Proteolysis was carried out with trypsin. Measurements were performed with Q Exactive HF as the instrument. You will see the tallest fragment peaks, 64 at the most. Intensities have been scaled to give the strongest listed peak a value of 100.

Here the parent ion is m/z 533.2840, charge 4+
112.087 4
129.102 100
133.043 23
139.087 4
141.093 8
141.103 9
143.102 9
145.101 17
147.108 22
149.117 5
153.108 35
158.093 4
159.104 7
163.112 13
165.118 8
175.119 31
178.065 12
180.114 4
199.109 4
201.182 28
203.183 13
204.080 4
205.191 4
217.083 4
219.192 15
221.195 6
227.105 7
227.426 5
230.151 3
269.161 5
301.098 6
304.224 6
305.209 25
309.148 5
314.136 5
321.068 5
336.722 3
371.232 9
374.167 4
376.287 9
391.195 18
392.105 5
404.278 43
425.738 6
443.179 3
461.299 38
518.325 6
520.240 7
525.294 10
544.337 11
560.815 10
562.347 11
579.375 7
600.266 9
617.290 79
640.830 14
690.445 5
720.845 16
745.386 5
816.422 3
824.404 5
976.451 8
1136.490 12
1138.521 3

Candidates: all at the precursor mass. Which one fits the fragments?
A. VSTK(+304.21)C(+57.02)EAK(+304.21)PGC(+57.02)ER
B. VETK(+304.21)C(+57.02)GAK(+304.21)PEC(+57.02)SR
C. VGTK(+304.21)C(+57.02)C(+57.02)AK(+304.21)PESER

The answer is C.

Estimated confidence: confident, 99%
Labelled peaks:
175.119  y1
391.195  y3
520.240  y4
617.290  y5
309.148  y5++
525.294  y6++
560.815  y7++
640.830  y8++
720.845  y9++
690.445  b4
425.738  b5++
158.093  y1-NH3
374.167  y3-NH3
600.266  y5-NH3
139.087  b2-H2O
336.722  b4-H2O++
129.102  a2
230.151  a3
314.136  internal-PES
392.105  internal-C(+57.02)C(+57.02)A
443.179  internal-PESE
824.404  internal-K(+304.21)C(+57.02)C(+57.02)A
112.087  immonium R-NH3
133.043  immonium C(cam)